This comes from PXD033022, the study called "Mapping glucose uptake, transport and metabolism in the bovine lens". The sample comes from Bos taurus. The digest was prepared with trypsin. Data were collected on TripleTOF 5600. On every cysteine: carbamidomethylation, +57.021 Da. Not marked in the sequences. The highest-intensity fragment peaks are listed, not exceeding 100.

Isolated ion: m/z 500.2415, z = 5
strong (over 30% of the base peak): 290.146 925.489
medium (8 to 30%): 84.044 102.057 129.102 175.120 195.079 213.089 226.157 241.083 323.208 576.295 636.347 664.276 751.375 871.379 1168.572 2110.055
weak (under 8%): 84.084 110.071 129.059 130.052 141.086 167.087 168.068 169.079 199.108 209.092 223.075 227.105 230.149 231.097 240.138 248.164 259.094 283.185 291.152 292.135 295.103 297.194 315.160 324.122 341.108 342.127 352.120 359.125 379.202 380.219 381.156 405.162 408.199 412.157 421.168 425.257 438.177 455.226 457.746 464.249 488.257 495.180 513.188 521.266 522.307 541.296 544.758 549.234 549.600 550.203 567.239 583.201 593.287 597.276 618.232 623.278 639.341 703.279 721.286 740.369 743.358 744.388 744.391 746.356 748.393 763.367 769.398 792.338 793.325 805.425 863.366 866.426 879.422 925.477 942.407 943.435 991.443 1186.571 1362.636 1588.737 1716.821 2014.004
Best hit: EEEPPKAAGPEGHQDPAPVRDDR
Est. probability: 0.99
Other possibilities: none in contention
Mods: none; Chemical formula: C104H161N33O39; Calculated monoisotopic mass: 2496.1629 Da; Intensity explained: 51%; Bonds covered: 11 of 22; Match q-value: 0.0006; Protein match: Gap junction alpha-3 protein (GJA3, P41987); Neutral mass: 2496.171 Da; Order taken from the database: P4-A7, A8-G9, G12-H13, Q14-D15, P16-A17, P18-D21
Peak annotations: 175.120 (y1) | 290.146 (y2) | 379.202 (y6^2) | 925.489 (y8) | 1168.572 (y10) | 1362.636 (y12) | 746.356 (y13^2) | 1588.737 (y14) | 1716.821 (y16) | 2110.055 (y20) | 259.094 (b2) | 455.226 (b9^2) | 740.369 (y6-NH3) | 241.083 (b2-H2O) | 763.367 (b7-H2O) | 102.057 (a1) | 231.097 (a2) | 297.194 (int. PKA) | 323.208 (int. PPK) | 381.156 (int. HQD) | 438.177 (int. GHQD) | 522.307 (int. PPKAAG) | 636.347 (int. PAPVRD) | 664.276 (int. PEGHQD) | 84.044 (immonium E-H2O) | 110.071 (immonium H)